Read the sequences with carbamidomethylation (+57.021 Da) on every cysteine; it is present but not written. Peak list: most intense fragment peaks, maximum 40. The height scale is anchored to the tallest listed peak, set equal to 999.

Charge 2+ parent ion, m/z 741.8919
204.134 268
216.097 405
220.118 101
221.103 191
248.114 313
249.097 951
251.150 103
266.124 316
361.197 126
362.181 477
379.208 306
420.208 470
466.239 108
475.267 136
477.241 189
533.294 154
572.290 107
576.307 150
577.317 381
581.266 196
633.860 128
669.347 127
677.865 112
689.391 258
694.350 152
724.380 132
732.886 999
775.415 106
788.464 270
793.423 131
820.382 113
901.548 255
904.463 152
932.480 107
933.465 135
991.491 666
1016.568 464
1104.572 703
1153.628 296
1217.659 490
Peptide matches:
1. QHIISEELISEGK: 99%
Modifications: none
Formula: C64H107N17O23
Matched intensity: 65%
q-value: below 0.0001
Protein match: ADP-sugar pyrophosphatase (Nudt5, A0A8C2LLD2)
Residues: 15-27
Species: Cricetulus griseus
Precursor neutral mass: 1481.769 Da
Ion assignments: [(732.886, "precursor-H2O++"), (249.097, "b2-NH3+"), (1104.572, "y10+"), (991.491, "y9+"), (1217.659, "y11+"), (362.181, "b3-NH3+"), (420.208, "y4+"), (266.124, "b2+"), (248.114, "b2-H2O+"), (379.208, "b3+"), (204.134, "y2+"), (533.294, "y5+"), (904.463, "y8+"), (475.267, "b4-NH3+"), (933.465, "b8-NH3+"), (669.347, "y12-NH3++"), (361.197, "b3-H2O+"), (820.382, "b7-NH3+"), (677.865, "y12++"), (932.480, "b8-H2O+"), (775.415, "y7+"), (251.150, "int(HI)")]
Likely interfering peptide: SQIHDIVLVGGSTR (2+, m/z 741.40): b2+ 216.097, b4+ 466.239, y5+ 477.241, y6+ 576.307, b5+ 581.266, y7+ 689.391, b6+ 694.350, y8+ 788.464, b7+ 793.423, y9+ 901.548, y10+ 1016.568, y11+ 1153.628

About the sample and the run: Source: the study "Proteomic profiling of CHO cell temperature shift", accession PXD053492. This sample is of Cricetulus griseus origin. Recorded for this sample: strain: CHO-K1 (monoclonal antibody producing); material: cells; medium: SFM-II; treatment: temperature shift to 31 °C. Digestion protease: trypsin. Fragmentation by HCD; spectra measured on Orbitrap Eclipse.